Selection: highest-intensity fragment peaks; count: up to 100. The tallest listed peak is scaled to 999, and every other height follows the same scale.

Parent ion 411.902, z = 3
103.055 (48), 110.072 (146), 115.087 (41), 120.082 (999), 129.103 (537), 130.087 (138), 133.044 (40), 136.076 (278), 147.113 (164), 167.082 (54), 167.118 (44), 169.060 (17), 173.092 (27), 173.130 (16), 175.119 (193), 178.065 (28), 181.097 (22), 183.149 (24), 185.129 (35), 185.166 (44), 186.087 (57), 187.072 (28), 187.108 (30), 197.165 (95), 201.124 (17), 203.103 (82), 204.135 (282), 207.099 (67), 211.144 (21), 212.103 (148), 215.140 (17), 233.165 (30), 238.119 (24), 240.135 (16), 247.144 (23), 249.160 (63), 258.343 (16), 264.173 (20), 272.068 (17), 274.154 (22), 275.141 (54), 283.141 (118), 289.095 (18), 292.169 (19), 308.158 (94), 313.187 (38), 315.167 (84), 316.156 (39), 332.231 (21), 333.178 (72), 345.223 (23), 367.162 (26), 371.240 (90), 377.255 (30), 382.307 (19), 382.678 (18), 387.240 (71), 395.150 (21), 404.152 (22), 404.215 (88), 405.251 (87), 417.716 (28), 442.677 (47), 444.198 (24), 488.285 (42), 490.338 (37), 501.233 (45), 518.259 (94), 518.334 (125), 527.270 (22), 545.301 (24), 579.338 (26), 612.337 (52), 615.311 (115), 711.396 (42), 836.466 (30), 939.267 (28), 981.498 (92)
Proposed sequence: KYLLTPNAEGK (0.99)
Calculated monoisotopic mass: 1232.6765 Da
Backbone bonds with an ion: 9 of 10
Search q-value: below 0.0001
Source protein: Aldose 1-epimerase (mro, A0A0B7GTY7)
Location: 92-102
Observed mass: 1232.684 Da
Residues the ladder does not order: K1-Y2
Assignments: 129.103 (y(1)-H2O) | 204.135 (y(2)) | 136.076 (Y immonium) | 147.113 (y(1)) | 130.087 (y(1)-NH3) | 518.334 (b(4)) | 283.141 (int. PNA) | 615.311 (y(6)) | 518.259 (y(5)) | 308.158 (y(6)^2) | 404.215 (y(4)) | 405.251 (b(3)) | 315.167 (y(3)-H2O) | 333.178 (y(3)) | 387.240 (b(3)-H2O) | 275.141 (b(2)-NH3) | 501.233 (y(5)-NH3) | 490.338 (a(4)) | 377.255 (a(3)) | 187.108 (y(2)-NH3) | 274.154 (b(2)-H2O) | 264.173 (a(2)) | 292.169 (b(2))

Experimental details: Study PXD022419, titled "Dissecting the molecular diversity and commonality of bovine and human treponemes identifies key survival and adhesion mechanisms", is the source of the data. The protease used was trypsin. Measured on Q Exactive.